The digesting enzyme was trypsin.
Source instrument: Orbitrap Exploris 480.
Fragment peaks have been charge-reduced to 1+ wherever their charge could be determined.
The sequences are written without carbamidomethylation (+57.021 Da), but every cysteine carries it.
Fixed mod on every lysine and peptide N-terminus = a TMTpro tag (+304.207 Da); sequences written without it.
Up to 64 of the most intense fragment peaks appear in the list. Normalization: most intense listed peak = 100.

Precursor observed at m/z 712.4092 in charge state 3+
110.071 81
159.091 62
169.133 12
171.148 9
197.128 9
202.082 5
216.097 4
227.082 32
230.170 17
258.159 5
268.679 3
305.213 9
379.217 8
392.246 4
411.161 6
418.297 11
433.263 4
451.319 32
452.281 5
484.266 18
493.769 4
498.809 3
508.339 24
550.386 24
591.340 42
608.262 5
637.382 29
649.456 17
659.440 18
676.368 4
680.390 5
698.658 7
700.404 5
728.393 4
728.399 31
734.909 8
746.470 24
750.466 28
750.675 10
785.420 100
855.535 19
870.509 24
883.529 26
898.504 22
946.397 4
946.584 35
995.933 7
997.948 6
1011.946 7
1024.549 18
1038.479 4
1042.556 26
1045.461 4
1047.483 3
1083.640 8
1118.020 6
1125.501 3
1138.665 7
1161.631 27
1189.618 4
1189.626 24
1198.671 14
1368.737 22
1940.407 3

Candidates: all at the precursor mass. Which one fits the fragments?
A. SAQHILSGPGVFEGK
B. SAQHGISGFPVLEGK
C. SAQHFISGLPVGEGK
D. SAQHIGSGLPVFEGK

B
Count of matched b and y ions: 7 for A, 12 for B, 6 for C and 9 for D.

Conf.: 99%
Annotated peaks:
451.319,y_1
508.339,y_2
637.382,y_3
750.466,y_4
946.584,y_6
392.246,b_1
591.340,b_3
728.399,b_4
785.420,b_5
898.504,b_6
1042.556,b_8
1189.626,b_9
484.266,b_7-H2O^2+
1024.549,b_8-H2O
700.404,a_4
870.509,a_6
1161.631,a_9
169.133,int(PV-CO)
197.128,int(PV)
110.071,imm. H
305.213,whole tag